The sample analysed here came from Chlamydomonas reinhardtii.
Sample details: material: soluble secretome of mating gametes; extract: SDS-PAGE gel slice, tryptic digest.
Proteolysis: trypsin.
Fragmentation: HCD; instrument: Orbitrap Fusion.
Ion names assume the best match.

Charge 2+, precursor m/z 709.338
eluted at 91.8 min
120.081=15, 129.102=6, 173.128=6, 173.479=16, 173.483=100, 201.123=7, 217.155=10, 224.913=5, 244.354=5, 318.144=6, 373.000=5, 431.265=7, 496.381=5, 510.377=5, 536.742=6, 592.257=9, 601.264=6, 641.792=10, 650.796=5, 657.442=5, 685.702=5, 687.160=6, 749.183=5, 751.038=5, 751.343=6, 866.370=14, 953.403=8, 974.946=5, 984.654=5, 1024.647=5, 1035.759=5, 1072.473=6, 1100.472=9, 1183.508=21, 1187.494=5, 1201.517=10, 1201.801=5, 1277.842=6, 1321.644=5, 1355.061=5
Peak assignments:
ion	m/z
immonium F	120.081
y2	217.155
b11-H2O++	592.257
b11++	601.264
b12-H2O++	641.792
b12++	650.796
b7	751.343
b8	866.370
b9	953.403
a10	1072.473
b10	1100.472
b11-H2O	1183.508
b11	1201.517
Assignment: KEAM(ox)GAFDSFTVV (prob. 0.99)
PTMs: oxidation on M4
Elemental formula: C63H96N14O21S
Monoisotopic mass: 1416.6595 Da
Protein: Oxygen-evolving enhancer protein 2, chloroplastic (PSBP, P11471)
Residues: 233-245
Observed mass: 1416.661 Da
Order not fixed by the main ion series: K1-F7